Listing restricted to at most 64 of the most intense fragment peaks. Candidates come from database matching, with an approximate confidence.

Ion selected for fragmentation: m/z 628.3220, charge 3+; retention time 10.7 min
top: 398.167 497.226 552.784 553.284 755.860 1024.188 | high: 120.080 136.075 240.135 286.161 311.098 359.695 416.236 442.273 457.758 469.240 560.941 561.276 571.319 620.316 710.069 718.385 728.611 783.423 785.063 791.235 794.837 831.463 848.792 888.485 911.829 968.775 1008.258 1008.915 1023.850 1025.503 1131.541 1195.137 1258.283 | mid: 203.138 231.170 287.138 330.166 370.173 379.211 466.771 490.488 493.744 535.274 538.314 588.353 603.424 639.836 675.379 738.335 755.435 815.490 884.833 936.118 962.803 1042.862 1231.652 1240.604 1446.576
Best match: [TMTpro]-HEFLTDGYQDLGAI
ID confidence: very strong
Modified residues: a TMTpro tag on the N-terminus; Molecular formula: C79[13C]7H128N18[15N]2O27; Monoisotopic mass: 1881.9433 Da; Mass error: +0.4 ppm; Bonds covered: 7 of 13; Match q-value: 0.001; Organism: Homo sapiens; Observed mass: 1881.944 Da
Marked peaks: 203.138 y2, 442.273 b1, 571.319 b2, 286.161 b2^2, 718.385 b3, 359.695 b3^2, 831.463 b4, 416.236 b4^2, 552.784 b7^2, 755.860 b10^2, 457.758 b5-H2O^2, 330.166 int(LTD), 120.080 immonium F, 136.075 immonium Y, 553.284 b7^2+i

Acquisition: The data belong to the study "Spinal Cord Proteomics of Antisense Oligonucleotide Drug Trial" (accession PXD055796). The biological material was derived from Homo sapiens. Recorded for this sample: run type: fraction series; material: spinal cord tissue; extract: high-pH reversed-phase peptide fraction; fraction: 57. Protease for the digest: trypsin. The mass spectrometer used was Orbitrap Astral, with HCD as the fragmentation method.